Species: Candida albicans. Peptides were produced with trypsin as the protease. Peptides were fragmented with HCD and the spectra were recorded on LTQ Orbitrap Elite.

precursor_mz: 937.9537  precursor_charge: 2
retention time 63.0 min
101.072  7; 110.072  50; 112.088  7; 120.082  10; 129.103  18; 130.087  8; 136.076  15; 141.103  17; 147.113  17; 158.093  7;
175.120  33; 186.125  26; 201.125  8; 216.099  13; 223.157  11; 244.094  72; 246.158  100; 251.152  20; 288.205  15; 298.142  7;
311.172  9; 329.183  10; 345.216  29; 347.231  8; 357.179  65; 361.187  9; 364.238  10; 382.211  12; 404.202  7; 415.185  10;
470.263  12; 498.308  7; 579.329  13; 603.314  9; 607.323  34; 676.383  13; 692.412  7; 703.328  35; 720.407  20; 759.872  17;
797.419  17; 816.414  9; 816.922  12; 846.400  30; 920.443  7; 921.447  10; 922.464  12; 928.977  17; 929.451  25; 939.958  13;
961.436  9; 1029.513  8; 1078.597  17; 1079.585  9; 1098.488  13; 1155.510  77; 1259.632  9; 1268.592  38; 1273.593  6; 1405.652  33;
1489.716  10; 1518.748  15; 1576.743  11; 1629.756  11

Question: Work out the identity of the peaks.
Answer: 175.12: y(1) +R, 246.16: y(2) +A, 361.19: y(3) +D, 603.31: y(5) +LE, 846.40: y(7) +NE, 1098.49: y(9) +HD, 1155.51: y(10) +G, 1268.59: y(11) +L, 1405.65: y(12) +H, 703.33: y(12)++, 1518.75: y(13) +I, 759.87: y(13)++, 816.41: y(14)++ +I, 244.09: b(2) +NE, 357.18: b(3) +I, 470.26: b(4) +I, 607.32: b(5) +H, 720.41: b(6) +L, 1029.51: b(9) +GHD, 1629.76: b(14), 158.09: y(1)-NH3, 216.10: a(2), 329.18: a(3), 579.33: a(5), 692.41: a(6), 929.45: parent-NH3++, 223.16: int. IH-CO, 251.15: int. IH, 364.24: int. IIH, 110.07: H immonium, 112.09: R-NH3 immonium, 816.92: y(14)++ isotope

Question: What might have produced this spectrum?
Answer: NEIIHLGHDNELEDAR 99%

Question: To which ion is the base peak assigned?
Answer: m/z 246.158 = y(2); the last 2 residues (AR), charge 1+.

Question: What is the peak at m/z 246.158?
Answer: The identity of the m/z 246.158 peak is y(2): the last 2 residues (AR), charge 1+.

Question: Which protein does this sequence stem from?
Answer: NAD(+) diphosphatase (CAALFM_C602410WA, A0A1D8PPW7), residues 393 to 408.